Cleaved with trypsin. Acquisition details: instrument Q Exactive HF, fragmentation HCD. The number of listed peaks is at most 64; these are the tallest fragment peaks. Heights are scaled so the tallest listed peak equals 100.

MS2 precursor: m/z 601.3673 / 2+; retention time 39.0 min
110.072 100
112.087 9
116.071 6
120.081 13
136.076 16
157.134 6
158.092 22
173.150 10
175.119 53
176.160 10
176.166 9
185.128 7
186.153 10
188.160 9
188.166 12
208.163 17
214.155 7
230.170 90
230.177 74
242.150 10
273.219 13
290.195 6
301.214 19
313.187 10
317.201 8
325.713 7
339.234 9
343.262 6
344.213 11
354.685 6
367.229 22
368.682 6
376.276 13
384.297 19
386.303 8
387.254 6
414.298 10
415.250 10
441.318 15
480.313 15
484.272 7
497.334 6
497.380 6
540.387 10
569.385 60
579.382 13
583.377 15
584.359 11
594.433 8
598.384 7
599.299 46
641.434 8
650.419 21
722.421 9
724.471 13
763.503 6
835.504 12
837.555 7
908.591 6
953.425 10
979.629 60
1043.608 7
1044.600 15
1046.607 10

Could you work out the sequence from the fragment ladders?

The uncharged mass of the precursor at m/z 601.3673 (2+) is 1200.720 Da.

From a start of water plus a proton (19.018), the y ions read from the C-terminal end:
y1 175.119: +156.101 = R
y? 722.421: +547.302 = a gap of unknown composition
y? 835.504: +113.083 = L/I
From the last y ion up to MH+: 366.22 = H with the terminal +229.16

b series, N-terminal residue first, counted from a proton (1.007):
b1 367.229: +366.222 = H with the terminal +229.16
b2 480.313: +113.084 = L/I
b3 579.382: +99.069 = V
b4 650.419: +71.037 = A
b5 763.503: +113.084 = L/I
End of the b ladder to MH+ - H2O: 420.21 = a gap of unknown composition

Given the precursor mass, the b ion at 763.503 and the y ion at 175.119 break bonds that are 264.11 apart: a gap (could be T + Y, in either order)

Together the steps give (tmt)-HLVAL<gap 264.11>R, with each open stretch written as its mass. L = Leu or Ile.

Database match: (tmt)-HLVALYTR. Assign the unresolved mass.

- YT: calculated 264.111, observed 264.11
Total: 1200.718 Da calculated, 1200.720 Da from the precursor.

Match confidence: high
Peak labels:
| m/z | ion |
|---|---|
| 110.07 | imm(H) |
| 112.09 | imm(R-NH3) |
| 136.08 | imm(Y) |
| 158.09 | y1-NH3 |
| 175.12 | y1 |
| 230.17 | intact tag |
| 325.71 | b4^2+ |
| 339.23 | a1 |
| 367.23 | b1 |
| 480.31 | b2 |
| 579.38 | b3 |
| 650.42 | b4 |
| 722.42 | y6 |
| 763.50 | b5 |
| 835.50 | y7 |